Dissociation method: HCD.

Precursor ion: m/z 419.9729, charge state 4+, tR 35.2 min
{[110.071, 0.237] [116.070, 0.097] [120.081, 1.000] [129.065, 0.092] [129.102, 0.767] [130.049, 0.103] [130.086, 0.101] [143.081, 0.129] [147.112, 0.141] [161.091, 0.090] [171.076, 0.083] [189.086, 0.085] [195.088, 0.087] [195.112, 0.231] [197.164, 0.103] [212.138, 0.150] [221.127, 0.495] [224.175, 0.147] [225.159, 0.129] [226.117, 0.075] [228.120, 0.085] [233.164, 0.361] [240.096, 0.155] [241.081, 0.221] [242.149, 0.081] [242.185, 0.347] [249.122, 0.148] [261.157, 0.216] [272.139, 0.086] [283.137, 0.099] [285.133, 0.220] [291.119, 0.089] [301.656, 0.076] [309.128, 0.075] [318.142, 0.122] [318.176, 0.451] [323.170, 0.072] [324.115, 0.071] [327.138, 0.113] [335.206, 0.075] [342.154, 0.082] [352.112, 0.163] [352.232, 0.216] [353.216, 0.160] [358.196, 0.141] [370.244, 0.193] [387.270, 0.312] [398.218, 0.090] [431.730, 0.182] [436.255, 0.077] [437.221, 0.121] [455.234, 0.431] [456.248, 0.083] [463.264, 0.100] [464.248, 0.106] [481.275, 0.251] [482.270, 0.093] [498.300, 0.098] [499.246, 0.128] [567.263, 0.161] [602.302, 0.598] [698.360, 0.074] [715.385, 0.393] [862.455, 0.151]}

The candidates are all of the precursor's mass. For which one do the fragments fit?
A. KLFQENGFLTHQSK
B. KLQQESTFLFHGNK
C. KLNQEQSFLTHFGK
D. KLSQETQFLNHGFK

Answer: B
Ion matches (b and y): 2 for A, 14 for B, 2 for C and 8 for D.

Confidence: 0.99
Annotated peaks:
| m/z | ion |
|---|---|
| 147.112 | y1 |
| 261.157 | y2 |
| 318.176 | y3 |
| 455.234 | y4 |
| 228.120 | y4++ |
| 602.302 | y5 |
| 301.656 | y5++ |
| 715.385 | y6 |
| 358.196 | y6++ |
| 862.455 | y7 |
| 431.730 | y7++ |
| 242.185 | b2 |
| 370.244 | b3 |
| 498.300 | b4 |
| 129.102 | y1-H2O |
| 130.086 | y1-NH3 |
| 437.221 | y4-H2O |
| 698.360 | y6-NH3 |
| 224.175 | b2-H2O |
| 225.159 | b2-NH3 |
| 352.232 | b3-H2O |
| 353.216 | b3-NH3 |
| 481.275 | b4-NH3 |
| 161.091 | ST-CO internal |
| 171.076 | ST-H2O internal |
| 189.086 | ST internal |
| 195.088 | HG internal |
| 221.127 | TF-CO internal |
| 242.149 | LQ internal |
| 249.122 | TF internal |
| 285.133 | FH internal |
| 309.128 | HGN internal |
| 342.154 | FHG internal |
| 398.218 | LFH internal |
| 499.246 | LQQE internal |
| 110.071 | imm(H) |
| 120.081 | imm(F) |